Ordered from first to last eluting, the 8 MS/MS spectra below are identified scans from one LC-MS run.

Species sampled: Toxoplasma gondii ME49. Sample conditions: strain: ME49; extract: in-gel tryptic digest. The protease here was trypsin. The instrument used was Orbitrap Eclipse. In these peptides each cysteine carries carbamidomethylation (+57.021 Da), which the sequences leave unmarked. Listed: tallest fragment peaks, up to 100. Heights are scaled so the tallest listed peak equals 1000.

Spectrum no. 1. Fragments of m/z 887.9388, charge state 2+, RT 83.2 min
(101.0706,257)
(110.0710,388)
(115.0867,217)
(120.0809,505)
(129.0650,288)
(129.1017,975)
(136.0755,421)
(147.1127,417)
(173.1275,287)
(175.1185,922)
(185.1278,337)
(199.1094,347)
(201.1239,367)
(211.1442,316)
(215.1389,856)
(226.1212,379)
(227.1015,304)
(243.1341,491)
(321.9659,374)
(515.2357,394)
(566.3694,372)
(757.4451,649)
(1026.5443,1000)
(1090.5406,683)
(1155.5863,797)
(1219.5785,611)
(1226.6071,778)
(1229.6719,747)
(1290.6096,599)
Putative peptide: EIELAEGEM[Oxidation]PGLMALR
Match confidence: high
Cleavages seen: 6 of 15
Annotated peaks:
175.1185	y1+
215.1389	a2+
243.1341	b2+
757.4451	y7+
1026.5443	y10-CH4SO+
1090.5406	y10+
1155.5863	y11-CH4SO+
1219.5785	y11+
1290.6096	y12+

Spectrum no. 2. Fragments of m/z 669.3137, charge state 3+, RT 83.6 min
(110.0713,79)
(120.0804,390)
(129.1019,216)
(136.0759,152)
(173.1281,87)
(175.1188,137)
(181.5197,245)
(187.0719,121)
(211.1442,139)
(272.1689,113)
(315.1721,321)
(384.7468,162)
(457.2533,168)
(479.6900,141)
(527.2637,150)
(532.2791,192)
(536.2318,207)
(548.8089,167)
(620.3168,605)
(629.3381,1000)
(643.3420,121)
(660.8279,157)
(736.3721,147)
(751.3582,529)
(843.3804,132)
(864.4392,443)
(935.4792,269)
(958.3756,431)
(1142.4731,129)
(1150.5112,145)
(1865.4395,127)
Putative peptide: M[Oxidation]HPGDAFGELALMYNAPR
Match confidence: high
Cleavages seen: 8 of 17
Annotated peaks:
110.0713	Imm-H
120.0804	Imm-F
136.0759	Imm-Y
175.1188	y1+
187.0719	int. DA
272.1689	y2+
457.2533	y4+
479.6900	b9++
536.2318	b10++
620.3168	y5+
751.3582	y6+
864.4392	y7+
935.4792	y8+
958.3756	b9+

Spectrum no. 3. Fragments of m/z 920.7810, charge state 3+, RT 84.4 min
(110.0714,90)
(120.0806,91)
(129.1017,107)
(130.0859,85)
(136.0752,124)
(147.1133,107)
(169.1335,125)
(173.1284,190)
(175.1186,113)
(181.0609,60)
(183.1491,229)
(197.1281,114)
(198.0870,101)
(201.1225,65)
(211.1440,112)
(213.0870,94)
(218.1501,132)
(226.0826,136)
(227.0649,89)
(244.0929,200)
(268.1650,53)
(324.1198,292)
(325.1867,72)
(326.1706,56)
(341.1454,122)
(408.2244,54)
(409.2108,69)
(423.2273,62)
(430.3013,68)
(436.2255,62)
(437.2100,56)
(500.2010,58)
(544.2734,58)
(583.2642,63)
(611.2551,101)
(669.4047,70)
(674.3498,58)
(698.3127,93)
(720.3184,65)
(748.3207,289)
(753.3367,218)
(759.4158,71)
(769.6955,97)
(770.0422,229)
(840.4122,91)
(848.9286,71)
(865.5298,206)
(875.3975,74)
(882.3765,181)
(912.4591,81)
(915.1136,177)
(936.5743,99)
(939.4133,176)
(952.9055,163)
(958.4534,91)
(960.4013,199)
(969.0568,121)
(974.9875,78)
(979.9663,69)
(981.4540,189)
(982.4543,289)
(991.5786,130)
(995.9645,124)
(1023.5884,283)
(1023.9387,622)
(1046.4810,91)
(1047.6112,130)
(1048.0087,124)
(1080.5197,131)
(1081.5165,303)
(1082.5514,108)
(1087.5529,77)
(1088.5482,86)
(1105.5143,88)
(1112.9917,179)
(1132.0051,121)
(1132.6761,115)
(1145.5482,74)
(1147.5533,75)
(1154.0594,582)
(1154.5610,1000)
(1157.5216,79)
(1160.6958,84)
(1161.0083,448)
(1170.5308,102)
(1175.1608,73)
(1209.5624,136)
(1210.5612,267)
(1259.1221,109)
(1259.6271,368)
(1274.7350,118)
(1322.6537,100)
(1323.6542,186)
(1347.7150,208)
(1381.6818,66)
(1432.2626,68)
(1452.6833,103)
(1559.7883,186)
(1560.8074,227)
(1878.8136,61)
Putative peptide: QDPLPDFGGHHPDPNLTYAEELVAK
Match confidence: very high
Cleavages seen: 12 of 24
Annotated peaks:
110.0714	Imm-H
120.0806	Imm-F
129.1017	y1-H2O+
130.0859	y1-NH3+
136.0752	Imm-Y
147.1133	y1+
201.1225	y2-NH3+
218.1501	y2+
226.0826	b2-H2O+
227.0649	b2-NH3+
244.0929	b2+
324.1198	b3-NH3+
325.1867	int. PNL
326.1706	int. DPL
341.1454	b3+
430.3013	y4+
436.2255	b4-H2O+
437.2100	b4-NH3+
611.2551	int. PDFGGH
674.3498	y12++
698.3127	b13-H2O++
759.4158	y7+
840.4122	y15-NH3++
848.9286	y15++
915.1136	precursor-NH3+++
1046.4810	b10-H2O+
1048.0087	y19++
1105.5143	y20++
1145.5482	y21-NH3++
1154.0594	y21++
1154.5610	y21++ iso1
1157.5216	b21-NH3++
1259.1221	y23++
1347.7150	y12+
1559.7883	y14+

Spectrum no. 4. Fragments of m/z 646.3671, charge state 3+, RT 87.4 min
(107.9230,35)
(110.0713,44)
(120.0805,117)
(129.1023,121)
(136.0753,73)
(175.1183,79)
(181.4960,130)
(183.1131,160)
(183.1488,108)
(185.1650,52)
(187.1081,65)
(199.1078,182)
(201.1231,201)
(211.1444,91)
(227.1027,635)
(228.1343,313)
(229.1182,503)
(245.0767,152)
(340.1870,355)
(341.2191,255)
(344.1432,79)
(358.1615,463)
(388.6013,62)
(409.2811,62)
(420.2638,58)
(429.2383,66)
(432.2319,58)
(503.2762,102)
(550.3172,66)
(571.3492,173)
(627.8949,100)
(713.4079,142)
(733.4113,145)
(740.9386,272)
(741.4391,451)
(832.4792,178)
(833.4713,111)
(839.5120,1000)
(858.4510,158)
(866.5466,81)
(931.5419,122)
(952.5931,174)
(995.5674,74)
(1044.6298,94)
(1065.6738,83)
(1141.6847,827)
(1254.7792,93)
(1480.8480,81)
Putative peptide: IDEVPELPLVVSEKLEK
Match confidence: very high
Cleavages seen: 9 of 16
Annotated peaks:
129.1023	y1-H2O+
201.1231	a2+
229.1182	b2+
340.1870	int. PEL
344.1432	int. DEV
358.1615	b3+
409.2811	int. PLVV
571.3492	y10++
627.8949	y11++
733.4113	y6+
740.9386	y13++
741.4391	y13++ iso1
832.4792	y7+
931.5419	y8+
1044.6298	y9+
1141.6847	y10+
1254.7792	y11+
1480.8480	y13+

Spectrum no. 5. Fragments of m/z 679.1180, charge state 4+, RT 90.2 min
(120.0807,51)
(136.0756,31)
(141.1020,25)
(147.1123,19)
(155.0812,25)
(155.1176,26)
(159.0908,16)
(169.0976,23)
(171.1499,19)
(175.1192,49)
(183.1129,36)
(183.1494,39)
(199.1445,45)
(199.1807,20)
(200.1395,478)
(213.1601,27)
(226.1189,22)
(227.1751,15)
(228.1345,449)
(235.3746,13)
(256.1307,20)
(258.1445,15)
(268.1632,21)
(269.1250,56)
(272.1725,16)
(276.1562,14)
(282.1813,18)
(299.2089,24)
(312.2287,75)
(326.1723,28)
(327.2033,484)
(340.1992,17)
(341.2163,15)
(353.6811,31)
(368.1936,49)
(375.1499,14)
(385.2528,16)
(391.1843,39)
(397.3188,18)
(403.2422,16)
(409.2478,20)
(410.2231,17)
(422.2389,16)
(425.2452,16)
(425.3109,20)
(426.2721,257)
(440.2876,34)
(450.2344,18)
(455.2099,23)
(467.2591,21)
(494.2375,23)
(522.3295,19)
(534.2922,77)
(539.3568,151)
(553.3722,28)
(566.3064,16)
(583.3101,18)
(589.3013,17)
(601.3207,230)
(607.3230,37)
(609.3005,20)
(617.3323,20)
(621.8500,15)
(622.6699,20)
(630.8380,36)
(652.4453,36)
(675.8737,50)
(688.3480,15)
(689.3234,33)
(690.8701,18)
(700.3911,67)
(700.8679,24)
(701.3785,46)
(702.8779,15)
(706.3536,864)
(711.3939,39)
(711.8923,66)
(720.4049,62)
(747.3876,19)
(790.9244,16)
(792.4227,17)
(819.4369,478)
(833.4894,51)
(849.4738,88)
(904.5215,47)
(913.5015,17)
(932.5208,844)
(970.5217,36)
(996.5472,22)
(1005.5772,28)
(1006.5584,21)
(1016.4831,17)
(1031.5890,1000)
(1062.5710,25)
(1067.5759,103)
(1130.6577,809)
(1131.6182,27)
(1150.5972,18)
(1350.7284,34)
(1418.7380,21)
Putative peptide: LDAGHIILATGSEASPLPGNVVPIDEK
Match confidence: high
Cleavages seen: 14 of 26
Annotated peaks:
147.1123	y1+
258.1445	y2-H2O+
276.1562	y2+
391.1843	y3+
494.2375	b5+
534.2922	y10++
583.3101	y5-H2O+
601.3207	y5+
607.3230	b6+
630.8380	b13-H2O++
700.3911	y6+
720.4049	b7+
833.4894	b8+
904.5215	b9+
913.5015	y8+
970.5217	y9+
1005.5772	b10+
1067.5759	y10+
1131.6182	b12-H2O+
1418.7380	b15-H2O+

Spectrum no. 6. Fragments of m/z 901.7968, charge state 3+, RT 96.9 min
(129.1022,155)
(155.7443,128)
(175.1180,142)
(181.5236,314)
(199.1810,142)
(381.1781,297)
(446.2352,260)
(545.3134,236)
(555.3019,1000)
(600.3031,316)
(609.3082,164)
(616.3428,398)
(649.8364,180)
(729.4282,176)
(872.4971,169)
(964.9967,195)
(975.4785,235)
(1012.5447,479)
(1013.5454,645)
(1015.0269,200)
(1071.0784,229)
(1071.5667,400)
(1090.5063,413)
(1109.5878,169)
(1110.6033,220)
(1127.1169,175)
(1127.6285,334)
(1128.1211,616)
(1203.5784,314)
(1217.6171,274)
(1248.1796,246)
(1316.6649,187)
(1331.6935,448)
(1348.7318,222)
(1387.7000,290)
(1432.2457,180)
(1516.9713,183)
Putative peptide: KLM[Oxidation]QLLEEDTVAILDSQLNEEQK
Match confidence: high
Cleavages seen: 7 of 22
Annotated peaks:
129.1022	y1-H2O+
600.3031	b10-H2O++
609.3082	b10++
649.8364	b11-H2O++
872.4971	b7+
975.4785	y8+
1090.5063	y9+
1203.5784	y10+
1217.6171	b10+
1316.6649	b11+
1387.7000	b12+
Looks chimeric with: SSSAGELLYLPIKDTNTHVILPAAPPADLAVSPSR [z=4] - y1+ 175.1180, y4+ 446.2352, y6+ 616.3428, y7+ 729.4282, y10+ 1012.5447, y14+ 1348.7318

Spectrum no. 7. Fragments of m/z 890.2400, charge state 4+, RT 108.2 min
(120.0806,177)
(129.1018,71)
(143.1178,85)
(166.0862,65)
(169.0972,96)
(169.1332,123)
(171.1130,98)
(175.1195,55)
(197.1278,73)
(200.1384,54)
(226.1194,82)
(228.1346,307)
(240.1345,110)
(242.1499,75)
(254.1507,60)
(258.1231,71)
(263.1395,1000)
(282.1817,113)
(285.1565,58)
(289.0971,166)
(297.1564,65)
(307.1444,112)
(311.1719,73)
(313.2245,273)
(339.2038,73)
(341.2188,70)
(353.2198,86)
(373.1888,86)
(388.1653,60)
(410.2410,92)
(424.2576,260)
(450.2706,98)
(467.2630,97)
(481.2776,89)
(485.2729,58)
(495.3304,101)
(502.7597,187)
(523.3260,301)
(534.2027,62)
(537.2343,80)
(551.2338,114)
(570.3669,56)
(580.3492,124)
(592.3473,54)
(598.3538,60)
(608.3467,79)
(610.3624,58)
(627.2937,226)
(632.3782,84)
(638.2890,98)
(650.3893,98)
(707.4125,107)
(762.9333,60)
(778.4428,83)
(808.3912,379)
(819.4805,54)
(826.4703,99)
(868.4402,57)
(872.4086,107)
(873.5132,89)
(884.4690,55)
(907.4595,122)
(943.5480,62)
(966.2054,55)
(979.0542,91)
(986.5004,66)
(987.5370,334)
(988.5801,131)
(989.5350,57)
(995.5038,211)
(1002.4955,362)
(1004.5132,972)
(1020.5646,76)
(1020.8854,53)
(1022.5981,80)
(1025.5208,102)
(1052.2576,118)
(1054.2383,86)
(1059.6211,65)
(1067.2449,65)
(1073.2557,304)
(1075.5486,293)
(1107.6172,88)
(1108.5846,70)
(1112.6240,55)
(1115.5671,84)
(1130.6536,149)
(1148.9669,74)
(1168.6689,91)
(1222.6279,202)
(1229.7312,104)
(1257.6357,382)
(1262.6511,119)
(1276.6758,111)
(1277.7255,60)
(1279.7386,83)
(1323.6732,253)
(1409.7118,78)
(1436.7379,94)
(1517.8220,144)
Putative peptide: IGGIGTVPVGRVETGILKAGM[Oxidation]VLTFAPVGLTTECK
Match confidence: very high
Cleavages seen: 17 of 34
Annotated peaks:
120.0806	Imm-F
129.1018	y1-H2O+
143.1178	a2+
171.1130	b2+
200.1384	a3+
228.1346	b3+
254.1507	int. PVG
285.1565	int. GGIG
307.1444	y2+
313.2245	a4+
341.2188	b4+
353.2198	int. VPVG
481.2776	b6-H2O+
502.7597	y9++
537.2343	y4+
570.3669	a7+
580.3492	b7-H2O+
598.3538	b7+
638.2890	y5+
808.3912	y7+
907.4595	y8+
986.5004	y9-H2O+
987.5370	y28+++
1004.5132	y9+
1020.5646	y29+++
1054.2383	y30+++
1073.2557	y31+++
1075.5486	y10+
1148.9669	y34+++
1168.6689	b24++
1222.6279	y11+
1277.7255	b26++
1323.6732	y12+
1436.7379	y13+
1517.8220	y14-H2O+

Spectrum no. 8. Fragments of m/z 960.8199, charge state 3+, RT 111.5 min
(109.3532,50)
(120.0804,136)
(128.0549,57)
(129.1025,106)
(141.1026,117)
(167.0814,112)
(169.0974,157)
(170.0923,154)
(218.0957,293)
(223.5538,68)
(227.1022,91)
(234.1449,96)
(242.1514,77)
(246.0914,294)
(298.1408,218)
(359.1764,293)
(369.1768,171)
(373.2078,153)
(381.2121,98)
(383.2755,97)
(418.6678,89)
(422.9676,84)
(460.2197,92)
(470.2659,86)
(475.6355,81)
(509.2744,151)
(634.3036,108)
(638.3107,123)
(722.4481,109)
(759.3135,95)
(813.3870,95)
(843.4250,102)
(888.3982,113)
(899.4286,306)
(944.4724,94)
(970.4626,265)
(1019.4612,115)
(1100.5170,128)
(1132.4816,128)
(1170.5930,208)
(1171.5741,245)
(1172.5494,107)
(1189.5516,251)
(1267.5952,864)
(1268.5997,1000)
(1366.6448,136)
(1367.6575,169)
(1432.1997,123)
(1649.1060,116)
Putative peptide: NMITGTSQADVALLVVPAEAGGFEGAFSK
Match confidence: high
Cleavages seen: 13 of 28
Annotated peaks:
120.0804	Imm-F
129.1025	y1-H2O+
141.1026	int. PA-CO
169.0974	int. PA
218.0957	a2+
234.1449	y2+
246.0914	b2+
298.1408	int. PAE
359.1764	b3+
369.1768	int. PAEA
373.2078	int. ITGT
381.2121	y3+
460.2197	b4+
509.2744	y5+
634.3036	y13++
638.3107	y6+
899.4286	y9+
970.4626	y10+
1019.4612	b10+
1100.5170	b11-H2O+
1189.5516	b12+
1267.5952	y13+
1268.5997	y13+ iso1
1366.6448	y14+
1367.6575	y14+ iso1